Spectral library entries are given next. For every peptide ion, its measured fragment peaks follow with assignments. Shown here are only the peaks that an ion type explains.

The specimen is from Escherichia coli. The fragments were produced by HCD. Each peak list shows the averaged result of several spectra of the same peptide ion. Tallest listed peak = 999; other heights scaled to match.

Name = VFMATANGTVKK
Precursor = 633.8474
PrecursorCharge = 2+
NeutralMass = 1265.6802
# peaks
(104.053,112)[immonium M]  (120.081,633)[immonium F]  (129.102,287)[y(1)-H2O]  (130.086,113)[y(1)-NH3]  (147.113,220)[y(1)]  (175.090,67)[int MA-CO]
(201.123,60)[int TV]  (203.085,64)[int MA]  (219.149,999)[a(2)]  (247.144,840)[b(2)]  (251.121,132)[int FM-CO]  (275.208,94)[y(2)]
(279.116,85)[int FM]  (350.153,40)[int FMA]  (378.184,129)[b(3)]  (445.258,50)[y(9)++]  (501.772,49)[y(10)-H2O++]  (510.778,131)[y(10)++]
(532.345,66)[y(5)]  (584.312,85)[y(11)++]  (646.387,125)[y(6)]  (717.424,188)[y(7)]  (818.472,364)[y(8)]  (871.499,73)[y(9)-H2O]
(872.488,46)[y(9)-NH3]  (889.509,507)[y(9)]  (1002.537,69)[y(10)-H2O]  (1020.549,520)[y(10)]
END
Estimated confidence: high, 99%